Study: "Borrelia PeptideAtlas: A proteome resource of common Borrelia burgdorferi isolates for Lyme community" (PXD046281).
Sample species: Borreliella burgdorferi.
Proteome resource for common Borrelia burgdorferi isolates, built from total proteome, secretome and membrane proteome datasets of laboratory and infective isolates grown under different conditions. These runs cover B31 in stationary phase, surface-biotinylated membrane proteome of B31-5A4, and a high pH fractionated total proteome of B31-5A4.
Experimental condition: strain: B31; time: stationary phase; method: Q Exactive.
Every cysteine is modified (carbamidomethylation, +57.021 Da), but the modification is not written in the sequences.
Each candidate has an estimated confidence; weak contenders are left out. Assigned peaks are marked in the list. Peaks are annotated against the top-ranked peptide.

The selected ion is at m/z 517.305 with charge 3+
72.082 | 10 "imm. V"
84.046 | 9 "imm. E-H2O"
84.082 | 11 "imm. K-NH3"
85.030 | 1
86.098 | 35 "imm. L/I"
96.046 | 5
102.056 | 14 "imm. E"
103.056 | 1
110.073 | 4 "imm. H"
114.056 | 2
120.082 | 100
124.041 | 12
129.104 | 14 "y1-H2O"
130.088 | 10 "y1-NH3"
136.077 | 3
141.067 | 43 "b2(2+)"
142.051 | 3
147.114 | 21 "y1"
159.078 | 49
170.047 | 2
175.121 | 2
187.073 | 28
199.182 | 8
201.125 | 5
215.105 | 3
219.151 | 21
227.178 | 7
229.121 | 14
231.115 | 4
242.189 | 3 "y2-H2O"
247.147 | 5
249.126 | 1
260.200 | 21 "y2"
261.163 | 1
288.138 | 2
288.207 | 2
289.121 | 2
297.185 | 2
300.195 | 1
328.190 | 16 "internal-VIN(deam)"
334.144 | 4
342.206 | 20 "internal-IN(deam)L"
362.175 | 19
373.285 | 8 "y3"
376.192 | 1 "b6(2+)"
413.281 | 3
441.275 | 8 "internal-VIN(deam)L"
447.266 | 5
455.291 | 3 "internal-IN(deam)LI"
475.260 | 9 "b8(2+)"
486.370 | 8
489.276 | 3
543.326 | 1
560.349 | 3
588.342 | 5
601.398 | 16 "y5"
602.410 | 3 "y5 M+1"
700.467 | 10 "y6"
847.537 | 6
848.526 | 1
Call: (ac)-THILEN(deam)VVIN(deam)LIK
Probability correct: 0.75
Runners-up: (ac)-THILENVVIN(deam)LIK at M+1 (confidence 0.20)
Observed mass: 1548.893 Da